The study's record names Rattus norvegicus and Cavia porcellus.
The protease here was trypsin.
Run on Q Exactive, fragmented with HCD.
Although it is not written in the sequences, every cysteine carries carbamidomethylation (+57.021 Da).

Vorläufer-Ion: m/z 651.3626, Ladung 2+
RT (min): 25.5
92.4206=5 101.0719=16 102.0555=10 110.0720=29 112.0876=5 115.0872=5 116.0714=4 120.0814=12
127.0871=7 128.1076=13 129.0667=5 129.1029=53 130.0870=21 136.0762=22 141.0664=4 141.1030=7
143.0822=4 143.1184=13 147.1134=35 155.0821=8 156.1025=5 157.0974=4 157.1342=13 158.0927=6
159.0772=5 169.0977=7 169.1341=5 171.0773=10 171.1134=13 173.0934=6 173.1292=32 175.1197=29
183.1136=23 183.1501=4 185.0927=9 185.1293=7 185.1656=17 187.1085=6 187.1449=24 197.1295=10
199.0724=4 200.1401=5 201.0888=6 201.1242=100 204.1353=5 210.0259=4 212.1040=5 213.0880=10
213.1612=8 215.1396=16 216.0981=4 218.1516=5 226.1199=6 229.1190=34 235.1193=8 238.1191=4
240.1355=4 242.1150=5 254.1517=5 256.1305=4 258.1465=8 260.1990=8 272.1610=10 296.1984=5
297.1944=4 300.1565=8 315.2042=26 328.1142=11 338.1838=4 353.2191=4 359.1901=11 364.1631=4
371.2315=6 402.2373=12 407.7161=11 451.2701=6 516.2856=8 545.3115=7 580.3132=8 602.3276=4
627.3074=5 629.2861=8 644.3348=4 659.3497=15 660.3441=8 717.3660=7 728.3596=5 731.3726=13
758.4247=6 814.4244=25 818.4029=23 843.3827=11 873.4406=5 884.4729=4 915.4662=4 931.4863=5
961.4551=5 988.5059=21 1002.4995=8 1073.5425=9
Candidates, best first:
1. VTIGLSSQNSPAK - 0.99
PTMs: none
Elemental formula: C55H96N16O20
Calculated monoisotopic mass: 1300.6987 Da
Error: +9.2 ppm
Matched intensity: 41%
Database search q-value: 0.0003
Species: Cavia porcellus
Peak identities:
147.1134  y1+ +K
218.1516  y2+ +A
315.2042  y3+ +P
402.2373  y4+ +S
516.2856  y5+ +N
644.3348  y6+ +Q
731.3726  y7+ +S
818.4029  y8+ +S
931.4863  y9+ +L
988.5059  y10+ +G
201.1242  b2+ +VT
371.2315  b4+ +IG
129.1029  y1-H2O+
130.0870  y1-NH3+
200.1401  y2-H2O+
297.1944  y3-H2O+
627.3074  y6-NH3+
183.1136  b2-H2O+
296.1984  b3-H2O+
353.2191  b4-H2O+
173.1292  a2+
238.1191  int SPA-H2O
240.1355  int GLS-H2O
254.1517  int TIG-H2O
256.1305  int SPA
258.1465  int GLS
272.1610  int TIG
101.0719  immonium Q
Likely co-fragmented peptide: DIASTPHELYR/2 at m/z 651.34, with y1+ 175.1197, b2+ 229.1190, b3+ 300.1565, y2+ 338.1838, y3+ 451.2701, y4+ 580.3132, y5+ 717.3660, y6+ 814.4244, y7+ 915.4662, y8+ 1002.4995, y9+ 1073.5425